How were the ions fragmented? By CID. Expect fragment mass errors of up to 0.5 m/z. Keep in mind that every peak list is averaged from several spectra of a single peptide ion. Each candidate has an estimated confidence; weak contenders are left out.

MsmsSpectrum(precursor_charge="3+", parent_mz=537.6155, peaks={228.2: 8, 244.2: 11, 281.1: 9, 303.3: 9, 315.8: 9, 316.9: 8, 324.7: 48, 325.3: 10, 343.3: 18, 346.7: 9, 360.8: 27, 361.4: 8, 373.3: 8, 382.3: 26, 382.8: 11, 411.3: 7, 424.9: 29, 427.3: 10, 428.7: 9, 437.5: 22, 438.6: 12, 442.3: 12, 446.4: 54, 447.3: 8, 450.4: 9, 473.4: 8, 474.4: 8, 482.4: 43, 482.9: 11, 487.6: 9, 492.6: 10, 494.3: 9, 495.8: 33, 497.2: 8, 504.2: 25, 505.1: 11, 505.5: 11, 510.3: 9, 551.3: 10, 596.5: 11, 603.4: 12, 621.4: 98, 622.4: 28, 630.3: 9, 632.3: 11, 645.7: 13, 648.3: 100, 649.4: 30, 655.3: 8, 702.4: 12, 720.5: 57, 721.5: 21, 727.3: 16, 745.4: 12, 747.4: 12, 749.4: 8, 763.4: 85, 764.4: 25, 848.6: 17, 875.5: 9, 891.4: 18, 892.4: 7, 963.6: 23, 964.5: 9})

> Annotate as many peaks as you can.
303.3 [y2]; 324.7 [y5²⁺]; 360.8 [b7²⁺]; 373.3 [y6-H2O²⁺]; 424.9 [b8²⁺]; 446.4 [y7²⁺]; 450.4 [y3]; 482.4 [b9²⁺]; 495.8 [y8²⁺]; 551.3 [y4]; 603.4 [b6-H2O]; 621.4 [b6]; 622.4 [b6+i]; 648.3 [y5]; 649.4 [y5+i]; 720.5 [b7]; 721.5 [b7+i]; 745.4 [y6-H2O]; 763.4 [y6]; 764.4 [y6+i]; 848.6 [b8]; 891.4 [y7]; 892.4 [y7+i]; 963.6 [b9]; 964.5 [b9+i]

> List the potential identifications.
VHTAIVVQDPTM[Oxidation]QR
Confidence in the match: 0.99